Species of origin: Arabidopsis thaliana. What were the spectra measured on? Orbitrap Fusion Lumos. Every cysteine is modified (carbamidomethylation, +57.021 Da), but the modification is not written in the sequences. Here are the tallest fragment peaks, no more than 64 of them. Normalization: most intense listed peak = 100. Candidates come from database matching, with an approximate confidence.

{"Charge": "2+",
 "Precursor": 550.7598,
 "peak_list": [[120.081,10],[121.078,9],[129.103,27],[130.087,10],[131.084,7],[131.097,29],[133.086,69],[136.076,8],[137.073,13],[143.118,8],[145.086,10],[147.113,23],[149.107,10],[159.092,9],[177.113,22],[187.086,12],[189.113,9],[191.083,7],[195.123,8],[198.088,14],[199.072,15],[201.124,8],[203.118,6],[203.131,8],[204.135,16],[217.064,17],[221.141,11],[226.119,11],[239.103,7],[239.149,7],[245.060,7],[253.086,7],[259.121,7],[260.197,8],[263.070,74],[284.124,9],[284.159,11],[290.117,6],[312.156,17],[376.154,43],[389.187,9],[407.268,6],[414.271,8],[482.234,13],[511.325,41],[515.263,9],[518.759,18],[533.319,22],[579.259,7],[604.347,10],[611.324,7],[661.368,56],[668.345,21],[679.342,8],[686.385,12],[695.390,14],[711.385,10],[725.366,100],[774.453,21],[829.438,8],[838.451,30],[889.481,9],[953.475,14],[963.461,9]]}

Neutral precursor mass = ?
Applying (m/z − 1.00728) × 2 yields 1099.505 Da.

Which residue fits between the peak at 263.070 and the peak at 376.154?
The interval measures 113.084 and matches leucine or isoleucine (L/I), residue mass 113.084.

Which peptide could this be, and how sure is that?
M[Oxidation]DLGGGM[Oxidation]FLK
Chance of being right: 0.99
Close rivals: nothing close

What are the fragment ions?
120.08 = imm(F) | 129.10 = y1-H2O | 130.09 = y1-NH3 | 147.11 = y1 | 199.07 = b2-CH4SO | 245.06 = b2-H2O | 260.20 = y2 | 263.07 = b2 | 312.16 = b3-CH4SO | 376.15 = b3 | 407.27 = y3 | 518.76 = prec-CH4SO^2 | 604.35 = y6-CH4SO | 611.32 = y5 | 661.37 = y7-CH4SO | 668.35 = y6 | 725.37 = y7 | 774.45 = y8-CH4SO | 838.45 = y8 | 889.48 = y9-CH4SO | 953.48 = y9

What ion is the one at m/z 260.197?
Identity of m/z 260.197: y2 - the last 2 residues (LK), charge 1+.

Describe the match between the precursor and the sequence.
The calculated m/z comes out at 550.7594, for an error of +0.8 ppm.